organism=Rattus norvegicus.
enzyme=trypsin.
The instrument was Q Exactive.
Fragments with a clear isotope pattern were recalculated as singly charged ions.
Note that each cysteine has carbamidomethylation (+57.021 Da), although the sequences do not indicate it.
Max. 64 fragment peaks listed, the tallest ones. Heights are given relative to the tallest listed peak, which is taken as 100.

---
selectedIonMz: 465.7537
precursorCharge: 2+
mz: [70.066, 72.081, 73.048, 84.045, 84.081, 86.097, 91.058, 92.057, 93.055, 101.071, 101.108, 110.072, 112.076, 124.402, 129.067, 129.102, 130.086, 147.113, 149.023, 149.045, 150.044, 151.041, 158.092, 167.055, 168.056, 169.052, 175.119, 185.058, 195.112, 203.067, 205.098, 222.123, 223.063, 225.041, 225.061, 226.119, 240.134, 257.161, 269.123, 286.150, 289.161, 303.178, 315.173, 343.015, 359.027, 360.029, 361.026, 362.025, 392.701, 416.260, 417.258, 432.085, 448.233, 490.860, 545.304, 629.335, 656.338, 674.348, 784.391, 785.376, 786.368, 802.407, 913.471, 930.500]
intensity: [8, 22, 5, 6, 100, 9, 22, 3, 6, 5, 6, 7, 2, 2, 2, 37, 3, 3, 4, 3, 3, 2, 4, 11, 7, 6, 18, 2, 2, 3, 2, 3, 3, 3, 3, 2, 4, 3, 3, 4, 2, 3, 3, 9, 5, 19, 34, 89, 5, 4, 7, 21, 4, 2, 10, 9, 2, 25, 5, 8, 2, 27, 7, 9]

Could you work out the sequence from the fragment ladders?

The precursor at m/z 465.7537, charge 2+, has a neutral mass of 929.493 Da.

y series, reading in from the C-terminus, initial value water plus a proton (19.018):
y1 175.119: +156.101 = R
y2 303.178: +128.059 = Q
y3 416.260: +113.082 = L/I
y4 545.304: +129.044 = E
y5 674.348: +129.044 = E
y6 802.407: +128.059 = Q
From the last y ion to the whole peptide (MH+): 128.09 = K

We match the spectrum to KQEELQR, calculated mass 929.493 Da. The mass differences alone cannot distinguish L from I.

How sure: 99%
Interpreted peaks:
Imm-E-H2O: 84.045
Imm-K-NH3: 84.081
Imm-L/I: 86.097
Imm-Q: 101.071
a1: 101.108
y1-NH3: 158.092
y1: 175.119
b2-NH3: 240.134
b2: 257.161
y2-NH3: 286.150
y2: 303.178
y6-H2O++: 392.701
y3: 416.260
y4: 545.304
y5-H2O: 656.338
y5: 674.348
y6-H2O: 784.391
y6-NH3: 785.376
y6: 802.407
parent: 930.500